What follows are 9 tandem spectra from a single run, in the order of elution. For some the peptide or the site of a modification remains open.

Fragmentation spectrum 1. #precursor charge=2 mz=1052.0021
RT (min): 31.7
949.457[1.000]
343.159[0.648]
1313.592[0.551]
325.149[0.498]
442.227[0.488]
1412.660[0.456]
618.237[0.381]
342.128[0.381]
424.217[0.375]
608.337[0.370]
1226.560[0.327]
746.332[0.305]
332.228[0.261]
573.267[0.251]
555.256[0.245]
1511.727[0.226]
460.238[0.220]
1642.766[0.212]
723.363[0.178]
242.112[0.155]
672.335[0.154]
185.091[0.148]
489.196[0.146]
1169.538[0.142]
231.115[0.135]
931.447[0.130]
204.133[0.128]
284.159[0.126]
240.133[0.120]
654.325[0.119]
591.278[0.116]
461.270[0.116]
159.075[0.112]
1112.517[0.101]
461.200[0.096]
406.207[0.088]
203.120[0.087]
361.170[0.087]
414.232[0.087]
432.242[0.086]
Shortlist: {"SATTVMVVSGGYPEDFEKGK as its M+1 isotope": "99%"}
Backbone bonds with an ion: 15 of 19 | Precursor neutral mass: 2101.990 Da (M+1 peak)
Fragment annotation:
y2 +GK	204.133
y3 +K	332.228
y4 +E	461.270
y5 +F	608.337
y6 +D	723.363
y8 +PE	949.457
y9 +Y	1112.517
y10 +G	1169.538
y11 +G	1226.560
y12 +S	1313.592
y13 +V	1412.660
y14 +V	1511.727
y15 +M	1642.766
b2 +SA	159.075
b4 +TT	361.170
b5 +V	460.238
b6 +M	591.278
y8-H2O	931.447
b3-H2O	242.112
b4-H2O	343.159
b5-H2O	442.227
b6-H2O	573.267
b7-H2O	672.335
a5	432.242
int(VM-CO)	203.120
int(VM)	231.115
int(PED)	342.128
int(PEDF)	489.196
int(PEDFE)	618.237
int(PEDFEK)	746.332

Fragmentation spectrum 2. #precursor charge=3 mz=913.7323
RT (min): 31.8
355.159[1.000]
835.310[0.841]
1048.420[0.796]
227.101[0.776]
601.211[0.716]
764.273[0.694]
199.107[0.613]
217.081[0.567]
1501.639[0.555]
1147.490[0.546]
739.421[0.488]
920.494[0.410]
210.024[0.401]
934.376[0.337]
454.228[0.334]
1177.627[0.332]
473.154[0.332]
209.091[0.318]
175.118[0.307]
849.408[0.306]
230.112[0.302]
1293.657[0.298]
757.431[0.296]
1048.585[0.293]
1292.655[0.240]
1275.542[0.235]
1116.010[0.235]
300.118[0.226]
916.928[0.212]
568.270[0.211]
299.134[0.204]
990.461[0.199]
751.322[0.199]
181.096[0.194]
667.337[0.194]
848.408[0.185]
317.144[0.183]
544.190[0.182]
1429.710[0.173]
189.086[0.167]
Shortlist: unassigned
Precursor neutral mass: 2738.175 Da

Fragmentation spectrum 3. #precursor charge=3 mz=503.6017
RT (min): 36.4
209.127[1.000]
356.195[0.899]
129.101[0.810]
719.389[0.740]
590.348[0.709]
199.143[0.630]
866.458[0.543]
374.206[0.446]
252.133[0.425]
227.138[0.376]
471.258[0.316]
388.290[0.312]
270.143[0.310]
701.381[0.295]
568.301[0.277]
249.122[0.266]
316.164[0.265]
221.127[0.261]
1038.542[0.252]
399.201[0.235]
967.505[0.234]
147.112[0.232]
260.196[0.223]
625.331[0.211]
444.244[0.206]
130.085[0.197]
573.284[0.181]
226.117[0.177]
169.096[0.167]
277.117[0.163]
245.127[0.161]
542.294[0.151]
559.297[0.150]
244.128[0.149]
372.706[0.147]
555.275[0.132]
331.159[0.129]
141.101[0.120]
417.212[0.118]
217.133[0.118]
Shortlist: {"(+26.02)-VTFPATFESDKIK": "90%"}
Backbone bonds with an ion: 10 of 12 | Precursor neutral mass: 1507.783 Da
Fragment annotation:
y1 +K	147.112
y2 +I	260.196
y3 +K	388.290
y5 +SD	590.348
y6 +E	719.389
y7 +F	866.458
y8 +T	967.505
y9 +A	1038.542
y10++ +P	568.301
b2 +(+26.02)-VT	227.138
b3 +F	374.206
b4 +P	471.258
b5 +A	542.294
y1-H2O	129.101
y1-NH3	130.085
y6-H2O	701.381
y10-H2O++	559.297
b2-H2O	209.127
b3-H2O	356.195
b6-H2O	625.331
a2	199.143
int(PA-CO)	141.101
int(PA)	169.096
int(FP-CO)	217.133
int(TF-CO)	221.127
int(DK)	244.128
int(FP)	245.127
int(TF)	249.122
int(PAT-H2O)	252.133
int(PAT)	270.143
int(FE)	277.117
int(FPA)	316.164
int(SDK)	331.159
int(TFPA)	417.212
int(SDKI)	444.244

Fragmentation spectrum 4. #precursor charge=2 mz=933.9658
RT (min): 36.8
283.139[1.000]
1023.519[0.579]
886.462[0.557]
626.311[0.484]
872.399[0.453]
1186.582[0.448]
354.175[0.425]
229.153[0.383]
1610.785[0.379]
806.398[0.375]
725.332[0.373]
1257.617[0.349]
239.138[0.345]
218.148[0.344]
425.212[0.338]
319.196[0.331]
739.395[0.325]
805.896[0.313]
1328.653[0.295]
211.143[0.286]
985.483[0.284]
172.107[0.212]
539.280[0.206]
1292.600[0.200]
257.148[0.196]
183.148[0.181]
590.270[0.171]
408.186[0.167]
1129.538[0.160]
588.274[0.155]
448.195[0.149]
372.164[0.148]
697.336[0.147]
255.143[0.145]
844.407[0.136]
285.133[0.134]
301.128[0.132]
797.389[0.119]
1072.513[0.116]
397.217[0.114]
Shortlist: {"(+42.01)-LTPGQAAYHFISGYTAK": "80%"}
Precursor neutral mass: 1865.917 Da
Fragment annotation:
y2 +AK	218.148
y3 +T	319.196
y6 +SGY	626.311
y7 +I	739.395
y8 +F	886.462
y9 +H	1023.519
y10 +Y	1186.582
y11 +A	1257.617
y15	1610.785
y15++	805.896
b2 +(+42.01)-LT	257.148
b5 +PGQ	539.280
b8 +AAY	844.407
b12	1328.653
y15-NH3++	797.389
b2-H2O	239.138
a2	229.153
int(PGQ)	283.139
int(HF)	285.133
int(YH)	301.128
int(PGQA)	354.175
int(AYH)	372.164
int(PGQAA)	425.212
int(YHF)	448.195
int(PGQAAY)	588.274
y15++ iso1	806.398

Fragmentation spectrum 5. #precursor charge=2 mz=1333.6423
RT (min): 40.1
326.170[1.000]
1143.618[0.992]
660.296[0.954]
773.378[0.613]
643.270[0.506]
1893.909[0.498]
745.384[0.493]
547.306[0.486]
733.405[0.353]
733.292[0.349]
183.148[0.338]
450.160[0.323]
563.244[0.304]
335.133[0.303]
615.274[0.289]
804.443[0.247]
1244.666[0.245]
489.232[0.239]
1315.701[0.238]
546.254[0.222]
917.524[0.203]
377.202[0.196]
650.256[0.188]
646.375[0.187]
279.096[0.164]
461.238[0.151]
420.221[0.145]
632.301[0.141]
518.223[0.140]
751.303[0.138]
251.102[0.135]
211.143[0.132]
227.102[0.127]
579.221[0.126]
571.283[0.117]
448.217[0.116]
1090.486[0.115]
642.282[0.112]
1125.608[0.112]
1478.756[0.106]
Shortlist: {"PIDYGNIPGC(+57.02)TYATPEIASVGLTEK": "99%"}
Backbone bonds with an ion: 16 of 24 | Precursor neutral mass: 2665.270 Da | Peptide ends: one end was not made by the enzyme
Fragment annotation:
y3 +TEK	377.202
y5 +GL	547.306
y6 +V	646.375
y7 +S	733.405
y8 +A	804.443
y9 +I	917.524
y11 +PE	1143.618
y12 +T	1244.666
y13 +A	1315.701
y14 +Y	1478.756
y18	1893.909
b2 +PI	211.143
b3 +D	326.170
b4 +Y	489.232
b5 +G	546.254
b6 +N	660.296
b7 +I	773.378
y11-H2O	1125.608
b6-H2O	642.282
b6-NH3	643.270
a2	183.148
a4	461.238
a6	632.301
a7	745.384
int(PE)	227.102
int(DY-CO)	251.102
int(DY)	279.096
int(YGN)	335.133
int(YGNI)	448.217
int(DYGN)	450.160
int(PGC(+57.02)TY)	579.221
int(PGC(+57.02)TYA)	650.256

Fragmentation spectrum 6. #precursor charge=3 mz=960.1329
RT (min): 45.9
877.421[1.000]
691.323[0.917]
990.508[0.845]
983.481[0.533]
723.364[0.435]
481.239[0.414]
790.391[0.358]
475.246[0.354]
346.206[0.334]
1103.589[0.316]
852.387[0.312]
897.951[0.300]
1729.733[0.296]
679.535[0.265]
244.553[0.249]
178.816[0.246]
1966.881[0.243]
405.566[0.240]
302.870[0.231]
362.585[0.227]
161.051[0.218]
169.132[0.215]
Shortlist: {"EIHTLEM(+15.99)LSN(+0.98)GTIDGFILSVSEEAQK": "90%"}
Backbone bonds with an ion: 10 of 25 | Precursor neutral mass: 2877.377 Da
Fragment annotation:
y3 +AQK	346.206
y4 +E	475.246
y6 +SE	691.323
y7 +V	790.391
y8 +S	877.421
y9 +L	990.508
y10 +I	1103.589
b4	481.239
b6 +LE	723.364
b8 +M(+15.99)L	983.481
b7-H2O	852.387

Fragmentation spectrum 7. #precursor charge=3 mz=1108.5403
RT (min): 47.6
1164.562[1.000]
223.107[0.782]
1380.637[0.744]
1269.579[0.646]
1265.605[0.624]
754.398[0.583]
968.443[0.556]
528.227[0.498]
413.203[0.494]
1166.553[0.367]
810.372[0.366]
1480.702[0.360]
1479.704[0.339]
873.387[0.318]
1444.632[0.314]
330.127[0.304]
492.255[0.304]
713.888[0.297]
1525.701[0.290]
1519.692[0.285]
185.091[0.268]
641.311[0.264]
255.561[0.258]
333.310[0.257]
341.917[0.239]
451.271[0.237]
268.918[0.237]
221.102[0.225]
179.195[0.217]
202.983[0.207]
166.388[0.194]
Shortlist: {"SYPSIDDLLADDVDLVIVN(+0.98)TPVGTHYEYAK": "60%"}
Precursor neutral mass: 3322.599 Da
Fragment annotation:
y6	810.372
y8 +GT	968.443
y10 +PV	1164.562
y11 +T	1265.605
y12 +N(+0.98)	1380.637
y13 +V	1479.704
b8-H2O	873.387
a2	223.107
int(PS)	185.091
int(DDV)	330.127
int(PSID)	413.203
int(PVGTH)	492.255
int(PSIDD)	528.227
int(PSIDDL)	641.311
y13 iso1	1480.702

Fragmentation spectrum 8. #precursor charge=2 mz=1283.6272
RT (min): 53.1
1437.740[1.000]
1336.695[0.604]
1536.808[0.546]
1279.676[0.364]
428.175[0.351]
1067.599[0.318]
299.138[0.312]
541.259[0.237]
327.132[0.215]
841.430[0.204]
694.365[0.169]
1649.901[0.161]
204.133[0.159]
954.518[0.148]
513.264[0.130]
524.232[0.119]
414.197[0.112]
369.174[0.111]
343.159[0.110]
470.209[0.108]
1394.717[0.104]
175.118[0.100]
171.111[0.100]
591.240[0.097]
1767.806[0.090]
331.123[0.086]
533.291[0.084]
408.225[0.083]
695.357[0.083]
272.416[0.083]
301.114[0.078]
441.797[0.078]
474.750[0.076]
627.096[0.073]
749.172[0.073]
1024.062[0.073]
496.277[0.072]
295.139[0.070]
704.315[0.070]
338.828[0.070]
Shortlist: {"YYYPTNDLVTGPDILFFW(+15.99)VAR": "70%"}
Precursor neutral mass: 2565.240 Da
Fragment annotation:
y1 +R	175.118
y5	694.365
y6 +F	841.430
y7 +L	954.518
y8 +I	1067.599
y10 +PD	1279.676
y11 +G	1336.695
y12 +T	1437.740
y13 +V	1536.808
y14 +L	1649.901
b2 +YY	327.132
a2	299.138
int(VA)	171.111
int(TND)	331.123
int(NDL)	343.159
int(LFF)	408.225
int(PTND)	428.175
int(PTNDL)	541.259

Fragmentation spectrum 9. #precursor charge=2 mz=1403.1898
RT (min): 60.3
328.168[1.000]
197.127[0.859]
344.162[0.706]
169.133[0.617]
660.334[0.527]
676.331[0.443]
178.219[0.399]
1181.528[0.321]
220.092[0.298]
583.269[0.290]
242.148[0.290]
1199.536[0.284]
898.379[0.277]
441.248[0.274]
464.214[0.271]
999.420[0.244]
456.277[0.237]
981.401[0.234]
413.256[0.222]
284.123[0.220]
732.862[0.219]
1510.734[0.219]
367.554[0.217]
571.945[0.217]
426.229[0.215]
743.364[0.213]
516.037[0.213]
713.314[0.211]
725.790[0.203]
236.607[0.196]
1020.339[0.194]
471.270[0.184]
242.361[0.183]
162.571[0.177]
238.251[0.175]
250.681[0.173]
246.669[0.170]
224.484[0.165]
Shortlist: {"AGILTPADGLEEGETVTM(+15.99)LVMPVMLNS as its M+1 isotope": "35%", "AGILTPADGLEEGETVTMLVM(+15.99)PVMLNS as its M+1 isotope": "20%"}
Precursor neutral mass: 2804.365 Da (M+1 peak)
Fragment annotation under the best match:
y2 +NS	220.092
y4 +ML	464.214
y6 +PV	660.334
b3 +AGI	242.148
b5 +LT	456.277

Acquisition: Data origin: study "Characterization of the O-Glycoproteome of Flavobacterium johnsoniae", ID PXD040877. Source organism: Flavobacterium johnsoniae UW101. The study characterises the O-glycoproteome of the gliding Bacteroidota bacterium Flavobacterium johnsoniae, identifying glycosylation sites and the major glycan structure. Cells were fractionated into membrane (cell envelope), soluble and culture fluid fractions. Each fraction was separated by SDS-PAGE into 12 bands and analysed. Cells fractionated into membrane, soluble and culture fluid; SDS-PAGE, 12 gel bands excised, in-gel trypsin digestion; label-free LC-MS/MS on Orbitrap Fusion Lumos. Conditions of this sample: strain: UW101; material: soluble fraction; extract: SDS-PAGE gel bands, trypsin digest. The sample was digested using trypsin. Analysis was carried out on Orbitrap Fusion Lumos.